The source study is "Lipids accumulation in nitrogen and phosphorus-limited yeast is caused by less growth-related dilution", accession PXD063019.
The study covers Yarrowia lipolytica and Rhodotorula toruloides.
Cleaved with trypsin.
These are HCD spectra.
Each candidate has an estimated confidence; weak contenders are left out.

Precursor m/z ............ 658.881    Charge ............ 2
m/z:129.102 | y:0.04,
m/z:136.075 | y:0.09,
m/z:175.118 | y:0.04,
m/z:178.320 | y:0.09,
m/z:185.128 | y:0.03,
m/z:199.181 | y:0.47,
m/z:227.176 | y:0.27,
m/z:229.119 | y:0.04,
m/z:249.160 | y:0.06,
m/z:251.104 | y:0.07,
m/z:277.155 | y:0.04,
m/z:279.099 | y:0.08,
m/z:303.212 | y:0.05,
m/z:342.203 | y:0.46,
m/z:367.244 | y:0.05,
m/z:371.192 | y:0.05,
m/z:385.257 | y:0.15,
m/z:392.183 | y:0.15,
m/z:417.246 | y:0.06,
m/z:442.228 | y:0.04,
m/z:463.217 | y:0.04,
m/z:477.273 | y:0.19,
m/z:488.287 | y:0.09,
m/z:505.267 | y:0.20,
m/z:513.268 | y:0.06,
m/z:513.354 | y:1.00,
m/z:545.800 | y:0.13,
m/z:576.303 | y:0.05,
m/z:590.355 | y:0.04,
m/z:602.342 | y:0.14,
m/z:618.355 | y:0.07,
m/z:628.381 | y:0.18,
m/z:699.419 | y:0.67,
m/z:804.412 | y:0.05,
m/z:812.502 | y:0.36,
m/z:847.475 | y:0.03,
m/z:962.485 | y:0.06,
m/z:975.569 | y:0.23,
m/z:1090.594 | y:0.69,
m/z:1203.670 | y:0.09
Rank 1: ILDYIADPLRK
Match confidence: 99%
Calculated mass: 1315.7500 Da
Intensity explained: 91%
Backbone bonds with an ion: 8 of 10
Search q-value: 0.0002
Peaks accounted for: [(303.212, "y2 +RK"), (513.354, "y4 +PL"), (628.381, "y5 +D"), (699.419, "y6 +A"), (812.502, "y7 +I"), (975.569, "y8 +Y"), (488.287, "y8^2"), (1090.594, "y9 +D"), (545.800, "y9^2"), (1203.670, "y10 +L"), (602.342, "y10^2"), (227.176, "b2 +IL"), (342.203, "b3 +D"), (505.267, "b4 +Y"), (618.355, "b5 +I"), (804.412, "b7 +AD"), (129.102, "y1-H2O"), (199.181, "a2"), (477.273, "a4"), (590.355, "a5"), (185.128, "IA internal"), (229.119, "LD internal"), (249.160, "YI-CO internal"), (251.104, "DY-CO internal"), (277.155, "YI internal"), (279.099, "DY internal"), (367.244, "PLR internal"), (392.183, "LDY internal"), (463.217, "DYIA internal"), (136.075, "Imm-Y")]